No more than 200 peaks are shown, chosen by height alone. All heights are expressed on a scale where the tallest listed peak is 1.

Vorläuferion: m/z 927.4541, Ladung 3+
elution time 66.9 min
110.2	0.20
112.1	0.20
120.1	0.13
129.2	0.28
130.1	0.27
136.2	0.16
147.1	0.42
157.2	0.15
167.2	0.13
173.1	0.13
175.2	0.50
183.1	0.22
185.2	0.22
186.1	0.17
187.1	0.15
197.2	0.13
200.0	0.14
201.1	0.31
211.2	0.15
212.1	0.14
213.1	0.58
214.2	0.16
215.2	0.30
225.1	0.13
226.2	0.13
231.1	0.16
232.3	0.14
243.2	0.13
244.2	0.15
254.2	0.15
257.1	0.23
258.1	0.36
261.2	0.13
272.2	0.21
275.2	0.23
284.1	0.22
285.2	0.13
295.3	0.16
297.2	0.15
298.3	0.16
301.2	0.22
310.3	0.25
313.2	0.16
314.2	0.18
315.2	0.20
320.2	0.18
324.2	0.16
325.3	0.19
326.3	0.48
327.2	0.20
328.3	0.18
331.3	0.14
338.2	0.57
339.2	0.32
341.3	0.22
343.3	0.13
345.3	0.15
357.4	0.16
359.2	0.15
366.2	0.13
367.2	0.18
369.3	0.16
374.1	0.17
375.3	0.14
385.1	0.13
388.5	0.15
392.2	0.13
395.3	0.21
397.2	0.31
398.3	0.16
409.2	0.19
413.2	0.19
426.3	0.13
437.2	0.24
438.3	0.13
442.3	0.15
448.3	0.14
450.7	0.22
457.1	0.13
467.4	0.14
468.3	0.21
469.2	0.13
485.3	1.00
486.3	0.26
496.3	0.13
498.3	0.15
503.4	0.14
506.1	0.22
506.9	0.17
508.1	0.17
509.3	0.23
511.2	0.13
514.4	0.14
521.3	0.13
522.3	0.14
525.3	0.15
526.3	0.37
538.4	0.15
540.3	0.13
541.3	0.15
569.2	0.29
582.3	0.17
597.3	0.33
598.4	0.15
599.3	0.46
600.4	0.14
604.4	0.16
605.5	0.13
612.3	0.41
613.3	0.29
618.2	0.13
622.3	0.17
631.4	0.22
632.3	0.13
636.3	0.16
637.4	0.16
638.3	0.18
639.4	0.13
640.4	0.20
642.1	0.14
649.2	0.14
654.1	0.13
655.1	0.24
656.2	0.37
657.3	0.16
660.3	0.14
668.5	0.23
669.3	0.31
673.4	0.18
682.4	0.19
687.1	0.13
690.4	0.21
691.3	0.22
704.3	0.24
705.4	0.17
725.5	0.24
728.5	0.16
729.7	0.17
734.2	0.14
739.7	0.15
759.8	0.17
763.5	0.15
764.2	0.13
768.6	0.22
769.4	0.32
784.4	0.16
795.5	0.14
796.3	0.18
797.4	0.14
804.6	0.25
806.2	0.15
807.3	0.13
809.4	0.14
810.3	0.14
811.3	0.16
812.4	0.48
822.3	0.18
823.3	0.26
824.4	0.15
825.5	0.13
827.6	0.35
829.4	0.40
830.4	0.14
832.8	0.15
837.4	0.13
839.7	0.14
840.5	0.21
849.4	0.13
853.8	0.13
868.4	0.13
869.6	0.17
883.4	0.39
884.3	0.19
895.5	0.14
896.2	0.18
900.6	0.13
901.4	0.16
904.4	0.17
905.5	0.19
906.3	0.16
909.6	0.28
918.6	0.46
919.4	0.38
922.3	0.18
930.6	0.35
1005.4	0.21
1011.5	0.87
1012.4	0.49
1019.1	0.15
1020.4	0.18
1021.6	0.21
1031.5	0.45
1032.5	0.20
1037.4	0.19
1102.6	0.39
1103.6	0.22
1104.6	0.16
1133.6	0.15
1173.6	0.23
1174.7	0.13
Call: AEGHNFK(+27.99)AQPDLAEAAATTTENPLQK, very likely, 90%
Formula: C119H186N34O43
Identified fragments: 120.1 immonium F, 147.1 y1, 173.1 a2, 201.1 b2, 258.1 b3, 275.2 y2, 485.3 y4, 486.3 y4 M+1, 509.3 b5, 599.3 y5, 600.4 y5 M+1, 612.3 b11(2+), 638.3 b6-H2O, 656.2 b6, 657.3 b6 M+1, 704.3 b13(2+), 728.5 y6, 804.6 b15(2+), 812.4 b7, 829.4 y7, 830.4 y7 M+1, 883.4 b8, 884.3 b8 M+1, 930.6 y8, 1011.5 b9, 1012.4 b9 M+1, 1031.5 y9, 1032.5 y9 M+1, 1102.6 y10, 1103.6 y10 M+1, 1173.6 y11, 1174.7 y11 M+1

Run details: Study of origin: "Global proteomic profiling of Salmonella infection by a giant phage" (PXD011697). Conditions of this sample: organism: Salmonella enterica serovar Typhimurium; material: cells; medium: M9CA medium with glucose. Cleaved with trypsin. Source instrument: Orbitrap Fusion Lumos. Low-resolution MS/MS; allow 0.5 m/z on fragment masses.